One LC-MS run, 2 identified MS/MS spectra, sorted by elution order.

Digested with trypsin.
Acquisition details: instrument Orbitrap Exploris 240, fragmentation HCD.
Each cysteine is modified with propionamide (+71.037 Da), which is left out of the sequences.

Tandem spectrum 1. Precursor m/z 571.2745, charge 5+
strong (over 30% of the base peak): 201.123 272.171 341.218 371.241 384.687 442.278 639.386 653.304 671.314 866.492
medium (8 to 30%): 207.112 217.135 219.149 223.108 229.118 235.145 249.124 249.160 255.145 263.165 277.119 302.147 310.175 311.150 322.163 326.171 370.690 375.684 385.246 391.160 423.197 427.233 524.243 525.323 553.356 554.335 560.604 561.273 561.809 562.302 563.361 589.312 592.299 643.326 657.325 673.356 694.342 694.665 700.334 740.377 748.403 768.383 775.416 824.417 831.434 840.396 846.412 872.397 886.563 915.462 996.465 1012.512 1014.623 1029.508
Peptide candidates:
1) GDIHTFPLDLSNSAHHSLSSM(+15.99)M(+15.99)AVPR - probable
Calculated monoisotopic mass: 2851.3381 Da
Precursor mass error: -0.7 ppm
Share of listed intensity explained: 37%
Peak assignments: 272.17 (y2), 671.31 (b6), 384.69 (b7++), 653.30 (b6-H2O), 442.28 (y4), 371.24 (y3), 589.31 (y5), 326.17 (internal-PLD), 872.40 (y16++), 840.40 (y16-CH4SO++), 524.24 (b5), 255.15 (y2-NH3), 375.68 (b7-H2O++), 846.41 (y8-CH4SO), 423.20 (b4)

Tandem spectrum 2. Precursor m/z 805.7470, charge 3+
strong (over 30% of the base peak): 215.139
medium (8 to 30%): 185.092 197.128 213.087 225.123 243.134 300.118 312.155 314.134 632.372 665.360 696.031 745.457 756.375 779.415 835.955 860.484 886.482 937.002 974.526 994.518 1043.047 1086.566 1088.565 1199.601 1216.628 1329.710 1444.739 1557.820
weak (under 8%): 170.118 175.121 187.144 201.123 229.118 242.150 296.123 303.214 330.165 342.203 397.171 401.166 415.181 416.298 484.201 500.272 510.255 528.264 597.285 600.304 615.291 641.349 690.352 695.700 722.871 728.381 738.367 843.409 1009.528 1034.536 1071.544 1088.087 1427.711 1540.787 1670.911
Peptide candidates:
1) EISPDTTLLDLQNNDISELRK picked at isotope +1 - probable
Calculated monoisotopic mass: 2413.2336 Da
Share of listed intensity explained: 85%
Peak assignments: 215.14 (a2), 1088.57 (y9), 1444.74 (y12), 632.37 (y5), 243.13 (b2), 1043.05 (y18++), 312.16 (b3-H2O), 213.09 (internal-PD), 1557.82 (y13), 1329.71 (y11), 1216.63 (y10), 1086.57 (y19++), 745.46 (y6), 185.09 (internal-SP), 225.12 (b2-H2O), 314.13 (internal-PDT), 937.00 (y16++), 779.42 (y13++), 835.96 (y14++), 300.12 (internal-SPD), 886.48 (y15++), 974.53 (y8), 994.52 (y17++), 860.48 (y7), 696.03 (y18+++ isotope), 1199.60 (y10-NH3), 665.36 (y11++), 416.30 (y3), 201.12 (internal-IS), 722.87 (y12++), 528.26 (internal-PDTTL), 641.35 (internal-PDTTLL), 695.70 (y18+++), 1071.54 (y9-NH3), 296.12 (internal-PDT-H2O), 415.18 (internal-PDTT), 1670.91 (y14), 303.21 (y2), 1427.71 (y12-NH3), 229.12 (internal-LD), 1034.54 (y18-NH3++), 342.20 (internal-LLD), 330.17 (b3), 600.30 (y10-NH3++), 242.15 (internal-LQ), 1540.79 (y13-NH3), 401.17 (internal-SPDT)